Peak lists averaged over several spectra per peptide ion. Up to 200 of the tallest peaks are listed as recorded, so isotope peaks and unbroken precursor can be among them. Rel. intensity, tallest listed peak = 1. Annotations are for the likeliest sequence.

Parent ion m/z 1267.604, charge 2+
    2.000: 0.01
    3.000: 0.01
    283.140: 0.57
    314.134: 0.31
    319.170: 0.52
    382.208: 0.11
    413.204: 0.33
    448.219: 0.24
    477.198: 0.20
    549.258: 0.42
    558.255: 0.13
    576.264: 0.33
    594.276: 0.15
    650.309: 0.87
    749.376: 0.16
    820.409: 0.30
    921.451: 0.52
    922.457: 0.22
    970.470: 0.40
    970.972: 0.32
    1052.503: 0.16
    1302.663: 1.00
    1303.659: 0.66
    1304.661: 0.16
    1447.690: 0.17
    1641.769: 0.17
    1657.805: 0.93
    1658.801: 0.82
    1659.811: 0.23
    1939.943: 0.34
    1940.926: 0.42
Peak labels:
y3: 319.170
y4: 448.219
y5: 549.258
y6: 650.309
y7: 749.376
y8: 820.409
y9: 921.451
y13: 1302.663
y17: 1657.805
y21^2: 1052.503
b5: 594.276
b4-H2O: 413.204
b5-H2O: 576.264
internal-PNGI: 382.208
y9 M+1: 922.457
y13 M+1: 1303.659
y13 M+2: 1304.661
y17 M+1: 1658.801
y17 M+2: 1659.811
Best match: VTETYPAN(+0.98)PNGSPNGITAVTTESGR [likely] / VTETYPANPN(+0.98)GSPNGITAVTTESGR [long shot]
Localization is not certain.
Species: Escherichia coli

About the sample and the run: The material is from Escherichia coli. Dissociation method: HCD.